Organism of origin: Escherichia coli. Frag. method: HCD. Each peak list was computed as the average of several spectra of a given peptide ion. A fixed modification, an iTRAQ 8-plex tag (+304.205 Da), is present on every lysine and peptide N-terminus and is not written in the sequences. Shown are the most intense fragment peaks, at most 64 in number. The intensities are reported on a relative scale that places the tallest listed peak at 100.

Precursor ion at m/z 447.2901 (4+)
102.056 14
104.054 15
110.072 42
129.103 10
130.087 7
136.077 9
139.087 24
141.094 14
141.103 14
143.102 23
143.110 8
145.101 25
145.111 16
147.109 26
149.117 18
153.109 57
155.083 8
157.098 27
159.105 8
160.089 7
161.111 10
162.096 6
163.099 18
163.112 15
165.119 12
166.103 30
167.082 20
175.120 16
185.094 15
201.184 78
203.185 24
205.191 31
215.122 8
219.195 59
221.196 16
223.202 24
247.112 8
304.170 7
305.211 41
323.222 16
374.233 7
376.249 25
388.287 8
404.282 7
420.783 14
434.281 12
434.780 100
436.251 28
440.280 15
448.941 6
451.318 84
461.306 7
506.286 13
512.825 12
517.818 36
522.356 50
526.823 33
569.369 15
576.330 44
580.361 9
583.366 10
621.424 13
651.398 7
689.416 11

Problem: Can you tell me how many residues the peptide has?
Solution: Residue count: 8.

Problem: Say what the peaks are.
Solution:
immonium M: 104.054
whole tag: 305.211
b2++: 434.780
b1: 436.251
y1: 451.318
b4-H2O++: 517.818
y2: 522.356
b4++: 526.823
b5++: 583.366
y3: 621.424

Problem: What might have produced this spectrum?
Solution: MKPSIVAK
How sure: 99%

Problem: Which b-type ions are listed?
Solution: b1, b2, b4 and b5.